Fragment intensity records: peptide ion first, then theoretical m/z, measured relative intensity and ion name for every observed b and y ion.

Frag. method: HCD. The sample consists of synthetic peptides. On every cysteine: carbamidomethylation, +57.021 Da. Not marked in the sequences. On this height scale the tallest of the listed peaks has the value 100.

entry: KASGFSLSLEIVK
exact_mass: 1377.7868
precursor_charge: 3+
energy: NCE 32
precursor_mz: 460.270
mz: [147.113, 200.139, 246.181, 287.171, 289.650, 301.200, 344.193, 359.265, 446.250, 488.308, 491.261, 578.293, 601.392, 688.424, 691.377, 778.409, 801.508, 888.540, 1020.536]
i: [64, 15, 29, 5, 3, 3, 13, 17, 4, 30, 24, 56, 31, 100, 14, 3, 12, 4, 5]
label: ["y1+", "b2+", "y2+", "b3+", "b6++", "y5++", "b4+", "y3+", "b9++", "y4+", "b5+", "b6+", "y5+", "y6+", "b7+", "b8+", "y7+", "y8+", "b10+"]

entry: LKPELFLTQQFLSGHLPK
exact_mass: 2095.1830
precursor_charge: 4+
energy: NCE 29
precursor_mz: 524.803
mz: [147.113, 242.186, 244.166, 291.186, 319.685, 357.250, 364.721, 376.227, 419.231, 421.263, 449.761, 456.926, 468.282, 471.787, 513.790, 551.330, 577.819, 581.366, 599.845, 619.009, 628.343, 638.362, 661.707, 673.379, 684.885, 728.434, 751.446, 758.420, 814.962, 841.518, 898.515, 1026.573]
i: [11, 24, 52, 6, 6, 11, 10, 7, 13, 8, 14, 11, 11, 4, 14, 17, 23, 24, 4, 14, 100, 54, 4, 8, 49, 49, 35, 17, 4, 20, 30, 25]
label: ["y1+", "b2+", "y2+", "b5++", "y6++", "y3+", "b6++", "y7++", "y11+++", "b7++", "y8++", "y12+++", "b4+", "b8++", "y9++", "y5+", "y10++", "b5+", "b10++", "y16+++", "y11++", "y6+", "y17+++", "b11++", "y12++", "b6+", "y7+", "y13++", "y14++", "b7+", "y8+", "y9+"]

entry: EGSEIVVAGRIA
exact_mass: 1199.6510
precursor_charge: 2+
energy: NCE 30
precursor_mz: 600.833
mz: [187.071, 203.139, 274.103, 359.240, 403.146, 416.262, 487.299, 499.767, 516.230, 586.367, 615.298, 685.436, 714.367, 798.520, 927.562, 998.527, 1014.594]
i: [4, 2, 8, 2, 22, 31, 58, 2, 13, 89, 7, 100, 3, 26, 6, 2, 3]
label: ["b2+", "y2+", "b3+", "y3+", "b4+", "y4+", "y5+", "b10++", "b5+", "y6+", "b6+", "y7+", "b7+", "y8+", "y9+", "b10+", "y10+"]

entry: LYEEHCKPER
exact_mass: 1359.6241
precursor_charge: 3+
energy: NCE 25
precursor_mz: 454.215
mz: [175.119, 277.155, 345.174, 401.214, 413.703, 478.224, 529.309, 542.746, 624.277, 689.340]
i: [2, 7, 2, 8, 9, 10, 2, 79, 100, 3]
label: ["y1+", "b2+", "y5++", "y3+", "y6++", "y7++", "y4+", "y8++", "y9++", "y5+"]

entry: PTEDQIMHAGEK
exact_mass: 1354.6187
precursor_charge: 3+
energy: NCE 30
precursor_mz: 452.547
mz: [147.113, 199.108, 271.140, 328.150, 333.177, 336.660, 404.214, 443.177, 457.232, 512.232, 514.745, 541.273, 571.236, 579.266, 605.264, 629.790, 672.313, 684.320, 785.397, 913.456, 1028.483]
i: [30, 20, 24, 4, 32, 13, 64, 28, 6, 4, 25, 85, 48, 17, 6, 58, 100, 15, 41, 16, 50]
label: ["y1+", "b2+", "y5++", "b3+", "y3+", "y6++", "y4+", "b4+", "y8++", "b9++", "y9++", "y5+", "b5+", "y10++", "b11++", "y11++", "y6+", "b6+", "y7+", "y8+", "y9+"]

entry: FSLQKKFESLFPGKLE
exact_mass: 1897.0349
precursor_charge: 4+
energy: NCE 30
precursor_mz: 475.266
mz: [148.060, 235.108, 261.145, 272.160, 345.695, 348.192, 389.239, 440.258, 446.261, 504.779, 543.314, 548.295, 604.345, 604.837, 678.372, 690.382, 732.440, 879.509, 1008.551]
i: [4, 15, 3, 68, 4, 2, 7, 1, 19, 3, 100, 6, 1, 21, 1, 2, 1, 2, 4]
label: ["y1+", "b2+", "y2+", "y5++", "y6++", "b3+", "y3+", "b7++", "y4+", "b8++", "y5+", "b9++", "b5+", "b10++", "b11++", "y6+", "b6+", "b7+", "b8+"]

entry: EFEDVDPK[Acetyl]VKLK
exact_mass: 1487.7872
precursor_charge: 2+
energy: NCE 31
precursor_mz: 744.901
mz: [147.113, 260.197, 277.118, 377.763, 388.292, 406.161, 435.276, 484.811, 487.360, 521.188, 542.324, 606.845, 620.256, 657.466, 680.380, 735.283, 754.519, 869.545, 968.614, 1002.441, 1083.641, 1101.510, 1212.683]
i: [7, 7, 16, 10, 16, 3, 3, 4, 9, 9, 6, 9, 1, 4, 7, 4, 100, 42, 15, 1, 23, 1, 22]
label: ["y1+", "y2+", "b2+", "y6++", "y3+", "b3+", "y7++", "y8++", "y4+", "b4+", "y9++", "y10++", "b5+", "y5+", "y11++", "b6+", "y6+", "y7+", "y8+", "b8+", "y9+", "b9+", "y10+"]

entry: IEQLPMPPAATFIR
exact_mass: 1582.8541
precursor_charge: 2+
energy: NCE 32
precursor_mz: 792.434
mz: [175.119, 243.134, 371.193, 436.753, 484.277, 550.800, 581.329, 607.356, 775.446, 872.499, 1003.539, 1100.592, 1213.676, 1341.735]
i: [3, 11, 39, 21, 5, 1, 2, 2, 4, 26, 4, 100, 5, 1]
label: ["y1+", "b2+", "b3+", "y8++", "b4+", "y10++", "b5+", "y5+", "y7+", "y8+", "y9+", "y10+", "y11+", "y12+"]

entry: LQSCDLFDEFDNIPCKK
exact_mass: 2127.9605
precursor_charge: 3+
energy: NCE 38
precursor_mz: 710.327
mz: [147.113, 242.150, 266.649, 275.208, 329.182, 435.238, 532.291, 604.240, 645.375, 706.829, 759.418, 874.445, 1021.514, 1150.556, 1265.583, 1412.651]
i: [6, 16, 1, 15, 3, 11, 100, 3, 7, 1, 10, 10, 7, 4, 5, 3]
label: ["y1+", "b2+", "y4++", "y2+", "b3+", "y3+", "y4+", "b5+", "y5+", "y11++", "y6+", "y7+", "y8+", "y9+", "y10+", "y11+"]

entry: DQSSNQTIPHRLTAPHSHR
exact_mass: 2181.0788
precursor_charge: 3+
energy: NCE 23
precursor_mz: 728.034
mz: [175.119, 244.093, 317.164, 331.125, 537.799, 606.329, 632.805, 633.322, 654.855, 660.258, 689.347, 704.359, 711.397, 739.871, 761.306, 761.921, 775.390, 805.406, 825.950, 874.390, 882.972, 918.490, 926.488, 970.004, 1004.491]
i: [3, 19, 3, 4, 3, 1, 4, 6, 100, 3, 4, 4, 10, 2, 2, 15, 6, 2, 11, 6, 15, 2, 16, 46, 3]
label: ["y1+", "b2+", "y5++", "b3+", "y9++", "y10++", "b11++", "y5+", "y11++", "b6+", "b12++", "y6+", "y12++", "b13++", "b7+", "y13++", "b14++", "y7+", "y14++", "b8+", "y15++", "y8+", "y16++", "y17++", "b18++"]